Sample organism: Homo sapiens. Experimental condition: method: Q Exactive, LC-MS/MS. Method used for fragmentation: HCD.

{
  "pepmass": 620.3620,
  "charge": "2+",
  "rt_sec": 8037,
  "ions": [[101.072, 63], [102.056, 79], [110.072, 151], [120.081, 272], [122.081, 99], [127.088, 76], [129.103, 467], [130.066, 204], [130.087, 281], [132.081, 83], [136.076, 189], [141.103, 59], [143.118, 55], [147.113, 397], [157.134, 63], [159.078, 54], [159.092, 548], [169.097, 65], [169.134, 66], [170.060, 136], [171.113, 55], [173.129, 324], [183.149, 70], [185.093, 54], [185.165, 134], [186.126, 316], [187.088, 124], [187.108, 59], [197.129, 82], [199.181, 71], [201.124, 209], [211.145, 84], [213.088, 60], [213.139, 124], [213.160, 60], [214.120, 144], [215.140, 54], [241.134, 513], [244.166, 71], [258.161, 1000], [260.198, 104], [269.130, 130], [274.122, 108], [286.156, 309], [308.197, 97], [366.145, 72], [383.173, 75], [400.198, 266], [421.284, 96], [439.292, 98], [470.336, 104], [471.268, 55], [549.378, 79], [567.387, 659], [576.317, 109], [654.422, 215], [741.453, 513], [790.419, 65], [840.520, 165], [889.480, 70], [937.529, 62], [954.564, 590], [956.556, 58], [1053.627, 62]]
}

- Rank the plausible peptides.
  #1 WVNVSSPPLLK (confidence 99%)

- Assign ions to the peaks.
  * 129.103 = y1-H2O
* 130.087 = y1-NH3
* 147.113 = y1
* 159.092 = W immonium
* 169.097 = int VS-H2O
* 183.149 = int PL-CO
* 185.093 = int SP
* 186.126 = int VN-CO
* 187.108 = int VS
* 211.145 = int PL
* 214.120 = int VN
* 258.161 = a2
* 260.198 = y2
* 286.156 = b2
* 308.197 = int PPL
* 383.173 = b3-NH3
* 400.198 = b3
* 421.284 = int PPLL
* 470.336 = y4
* 567.387 = y5
* 654.422 = y6
* 741.453 = y7
* 840.520 = y8
* 937.529 = y9-NH3
* 954.564 = y9
* 1053.627 = y10

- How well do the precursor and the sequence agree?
  Referenced to the computed m/z of 620.3584, the error is +5.8 ppm.